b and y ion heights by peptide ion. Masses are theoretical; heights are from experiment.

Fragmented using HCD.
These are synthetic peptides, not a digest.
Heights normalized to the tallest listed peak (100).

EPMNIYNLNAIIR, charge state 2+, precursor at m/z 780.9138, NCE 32
175.1190	34	y1
227.1026	10	b2
288.2030	11	y2
401.2871	6	y3
472.1860	8	b4
472.3242	6	y4
585.2701	3	b5
586.3671	13	y5
699.4512	13	y6
716.3925	3	y12^2
813.4941	51	y7
976.5574	100	y8
1089.6415	19	y9
1203.6844	19	y10
1334.7250	11	y11

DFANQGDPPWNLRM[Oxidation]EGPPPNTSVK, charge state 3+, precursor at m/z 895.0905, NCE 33
147.1128	4	y1
246.1812	2	y2
263.1026	34	b2
333.2133	2	y3
334.1397	14	b3
434.2609	4	y4
448.1827	8	b4
576.2413	7	b5
645.3566	4	y6
664.8350	2	y12^2
721.3770	4	y13^2
742.4094	8	y7
778.3985	5	y14^2
839.4622	12	y8
871.4382	3	y15^2
896.4836	7	y9
919.9645	12	y16^2
968.4909	100	y17^2
1025.5262	3	y10
1054.5151	3	y19^2
1118.5444	2	y20^2

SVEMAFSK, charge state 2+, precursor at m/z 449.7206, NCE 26
147.1128	3	y1
187.1077	29	b2
234.1448	11	y2
316.1503	5	b3
381.2133	10	y3
406.2046	2	y7^2
452.2504	13	y4
583.2908	21	y5
712.3334	100	y6
811.4019	2	y7

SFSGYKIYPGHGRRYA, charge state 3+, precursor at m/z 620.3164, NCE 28
235.1077	19	b2
457.2412	9	y8^2
538.7728	16	y9^2
595.3149	47	y10^2
659.3624	38	y11^2
740.8940	23	y12^2
769.4048	44	y13^2
812.9208	100	y14^2

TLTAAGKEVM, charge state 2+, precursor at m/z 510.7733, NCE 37
150.0583	60	y1
215.1390	100	b2
249.1267	11	y2
282.1465	1	y5^2
316.1867	16	b3
353.1836	1	y7^2
378.1693	3	y3
458.2609	7	b5
506.2643	15	y4
515.2824	3	b6
563.2858	29	y5
634.3229	42	y6
643.3774	2	b7
705.3600	20	y7
772.4199	20	b8
806.4077	26	y8
871.4883	3	b9

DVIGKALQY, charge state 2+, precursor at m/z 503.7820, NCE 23
182.0812	39	y1
215.1026	66	b2
310.1397	6	y2
328.1867	15	b3
385.2082	1	b4
396.7343	35	y7^2
413.2451	6	b8^2
423.2238	1	y3
494.2609	4	y4
513.3031	1	b5
584.3402	3	b6
622.3559	3	y5
679.3774	62	y6
697.4243	12	b7
792.4614	100	y7
825.4828	30	b8

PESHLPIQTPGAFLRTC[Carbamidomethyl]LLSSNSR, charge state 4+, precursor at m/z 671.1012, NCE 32
175.1190	6	y1
227.1026	5	b2
262.1510	2	y2
282.6425	2	b5^2
331.1689	12	b6^2
332.1747	1	y6^2
387.7109	5	b7^2
451.1936	9	b4
451.7402	11	b8^2
463.2259	2	y4
502.2640	3	b9^2
550.2579	6	y5
560.2946	18	y15^3
564.2776	28	b5
614.8196	2	b12^2
653.8484	5	y11^2
661.3304	3	b6
663.3420	4	y6
706.7090	2	y19^3
727.3826	8	y12^2
744.4037	3	y20^3
762.9012	8	y13^2
774.4145	14	b7
776.4261	3	y7
791.4119	29	y14^2
839.9383	100	y15^2
890.4622	22	y16^2
902.4730	4	b8
954.4915	12	y17^2
1003.5208	4	b9

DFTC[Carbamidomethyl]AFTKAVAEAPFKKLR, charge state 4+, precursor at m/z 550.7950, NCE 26
175.1190	1	y1
263.1026	12	b2
288.2030	1	y2
353.8818	1	y9^3
364.1503	2	b3
386.9046	1	y10^3
394.7607	2	y6^2
410.5837	1	y11^3
416.2980	1	y3
430.2793	6	y7^2
453.2820	1	y12^3
486.2182	1	b8^2
486.9646	1	y13^3
494.8005	1	y8^2
521.7368	1	b9^2
530.3191	9	y9^2
535.9874	3	y14^3
544.3929	1	y4
559.6664	7	y15^3
579.8533	4	y10^2
595.2181	1	b5
613.0099	21	y16^3
615.3719	4	y11^2
646.6925	100	y17^3
679.4194	1	y12^2
695.7153	1	y18^3
729.9432	1	y13^2
788.5141	1	y6
803.4774	1	y14^2
838.9960	2	y15^2
843.3342	1	b7
1042.4662	1	b9

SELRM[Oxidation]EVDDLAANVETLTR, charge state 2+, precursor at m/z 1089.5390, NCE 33
175.1190	30	y1
217.0819	7	b2
276.1666	5	y2
389.2507	5	y3
486.2671	22	b4
490.2984	32	y4
619.3409	5	y5
832.4523	7	y7
903.4894	22	y8
974.5266	17	y9
976.4404	33	b8
981.5016	70	y17^2
1087.6106	100	y10
1091.4674	40	b9
1202.6376	67	y11
1317.6644	38	y12
1416.7329	14	y13
1545.7755	11	y14

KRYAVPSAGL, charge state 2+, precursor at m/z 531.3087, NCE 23
132.1019	9	y1
189.1234	22	y2
260.1605	12	y3
285.2033	2	b2
347.1925	2	y4
358.2161	4	b6^2
401.7321	9	b7^2
437.2507	80	b8^2
444.2453	88	y5
465.7614	65	b9^2
519.3038	4	b4
543.3137	4	y6
618.3722	100	b5
715.4250	5	b6
777.4141	1	y8
802.4570	16	b7
873.4941	27	b8
930.5156	12	b9
933.5153	3	y9

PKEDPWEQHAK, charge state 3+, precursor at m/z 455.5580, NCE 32
147.1128	20	y1
218.1499	23	y2
226.1550	27	b2
235.6159	19	b4^2
242.1373	1	y4^2
284.1423	27	b5^2
355.2088	46	y3
377.1819	9	b6^2
399.6983	4	y6^2
441.7032	4	b7^2
448.2247	74	y7^2
470.2245	60	b4
483.2674	26	y4
505.7325	5	b8^2
505.7382	5	y8^2
567.2773	10	b5
570.2595	4	y9^2
574.2620	2	b9^2
609.7805	1	b10^2
612.3100	100	y5
634.3069	15	y10^2
753.3566	9	b6
798.3893	36	y6
882.3992	3	b7
895.4421	20	y7
1010.4578	5	b8
1010.4690	5	y8
1139.5116	3	y9

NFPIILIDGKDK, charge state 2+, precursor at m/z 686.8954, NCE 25
147.1128	1	y1
262.1186	16	b2
262.1397	1	y2
359.1714	4	b3
390.2347	1	y3
447.2562	3	y4
451.2713	1	y8^2
472.2554	2	b4
507.8133	1	y9^2
556.3292	100	b10^2
556.3397	100	y10^2
562.2831	4	y5
585.3395	3	b5
629.8739	6	y11^2
675.3672	6	y6
698.4236	2	b6
788.4512	9	y7
811.5076	1	b7
901.5353	9	y8
926.5346	1	b8
983.5560	1	b9
1014.6194	3	y9
1111.6510	36	b10
1111.6721	36	y10
1226.6780	1	b11

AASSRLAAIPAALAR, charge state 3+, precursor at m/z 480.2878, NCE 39
143.0815	7	b2
175.1190	36	y1
246.1561	6	y2
299.6872	26	y6^2
359.2401	6	y3
430.2773	34	y4
473.2467	8	b5
501.3144	51	y5
586.3307	15	b6
598.3671	100	y6
648.8909	9	y13^2
657.3679	25	b7
684.4095	5	y14^2
728.4050	83	b8
841.4890	11	b9